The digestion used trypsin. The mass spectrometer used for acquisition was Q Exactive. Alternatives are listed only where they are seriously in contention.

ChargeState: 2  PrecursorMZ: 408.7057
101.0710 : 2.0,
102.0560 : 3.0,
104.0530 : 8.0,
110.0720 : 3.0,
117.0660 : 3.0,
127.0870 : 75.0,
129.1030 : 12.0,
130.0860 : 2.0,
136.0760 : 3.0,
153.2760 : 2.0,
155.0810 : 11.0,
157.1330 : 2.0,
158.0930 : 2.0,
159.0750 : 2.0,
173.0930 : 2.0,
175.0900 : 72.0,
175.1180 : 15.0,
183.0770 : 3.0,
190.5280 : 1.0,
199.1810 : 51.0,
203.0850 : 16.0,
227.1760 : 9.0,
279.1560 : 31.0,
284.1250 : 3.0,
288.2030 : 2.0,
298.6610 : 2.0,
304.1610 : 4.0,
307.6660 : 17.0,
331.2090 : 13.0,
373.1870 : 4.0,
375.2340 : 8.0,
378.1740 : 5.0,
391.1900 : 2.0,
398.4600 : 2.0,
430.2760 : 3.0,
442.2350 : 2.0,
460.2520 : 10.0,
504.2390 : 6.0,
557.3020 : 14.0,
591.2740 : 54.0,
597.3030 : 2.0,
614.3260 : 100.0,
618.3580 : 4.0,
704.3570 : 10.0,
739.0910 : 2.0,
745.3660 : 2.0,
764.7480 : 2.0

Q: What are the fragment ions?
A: 102.0560 [imm(E)], 104.0530 [imm(M)], 127.0870 [int GP-CO], 155.0810 [int GP], 158.0930 [y1-NH3+], 175.0900 [a2+], 175.1180 [y1+], 203.0850 [b2+], 279.1560 [y5++], 284.1250 [int GPE], 298.6610 [y6-H2O++], 307.6660 [y6++], 331.2090 [y3+], 373.1870 [y7++], 460.2520 [y4+], 557.3020 [y5+], 597.3030 [y6-NH3+], 614.3260 [y6+], 745.3660 [y7+]

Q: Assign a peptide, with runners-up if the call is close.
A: AMGPEGVR
Confidence in the match: 0.99
Next best: -

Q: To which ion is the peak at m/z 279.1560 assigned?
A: For m/z 279.1560, the assignment is y5++: the last 5 residues (PEGVR), charge 2+.

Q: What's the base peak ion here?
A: The signal at m/z 614.3260 is annotated y6+: the last 6 residues (GPEGVR), charge 1+.